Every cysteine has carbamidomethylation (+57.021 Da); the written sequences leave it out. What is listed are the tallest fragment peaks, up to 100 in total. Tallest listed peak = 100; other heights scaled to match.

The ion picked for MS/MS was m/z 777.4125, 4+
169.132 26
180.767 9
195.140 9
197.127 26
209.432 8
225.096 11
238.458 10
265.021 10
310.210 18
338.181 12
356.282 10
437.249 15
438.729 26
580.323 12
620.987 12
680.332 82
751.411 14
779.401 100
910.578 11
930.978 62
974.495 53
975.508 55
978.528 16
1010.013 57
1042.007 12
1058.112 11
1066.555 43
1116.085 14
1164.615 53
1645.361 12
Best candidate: SHLVNEVPVLASPDLLSEVSEM[+15.9949]KQDLIK
Confidence in the match: 0.90
Molecular formula: C136H228N34O46S
Intensity explained: 77%
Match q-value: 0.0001
Protein: Ankyrin-2 (ANK2, Q01484)
Ions assigned:
169.13 internal-VP-CO
197.13 internal-VP
225.10 b(2)
310.21 internal-PVL
338.18 b(3)
437.25 b(4)
438.73 b(8)++
580.32 b(11)++
620.99 y(16)+++
680.33 b(6)
779.40 b(7)
930.98 y(16)++
974.50 y(17)++
1010.01 y(18)++
1066.56 y(19)++
1116.09 y(20)++
1164.62 y(21)++

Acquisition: The biological material was derived from Homo sapiens. Enzymatic digestion was performed using trypsin. Peptides were fragmented with HCD and the spectra were recorded on Orbitrap Fusion Lumos.